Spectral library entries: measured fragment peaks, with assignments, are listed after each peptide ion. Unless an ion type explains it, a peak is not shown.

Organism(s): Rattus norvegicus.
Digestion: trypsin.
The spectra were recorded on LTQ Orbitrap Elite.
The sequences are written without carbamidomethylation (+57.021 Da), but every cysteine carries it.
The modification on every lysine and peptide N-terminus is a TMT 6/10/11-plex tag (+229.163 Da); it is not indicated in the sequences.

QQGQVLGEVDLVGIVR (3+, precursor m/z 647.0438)
101.071;202 (Q immonium)
102.055;273 (E immonium)
175.119;489 (y1+)
230.170;999 (whole tag)
257.160;221 (y2-NH3+)
358.229;296 (b1+)
444.295;372 (y4+)
486.292;222 (b2+)
543.310;336 (b3+)
543.364;350 (y5+)
626.376;150 (y12-NH3++)
643.375;168 (a4+)
656.450;311 (y6+)
671.367;899 (b4+)
742.446;167 (a5+)
770.436;577 (b5+)
771.482;241 (y7+)
870.552;221 (y8+)
883.524;177 (b6+)
1056.602;501 (y10+)
1069.596;153 (b8+)
1169.709;230 (y11+)
Chance of being right: 0.99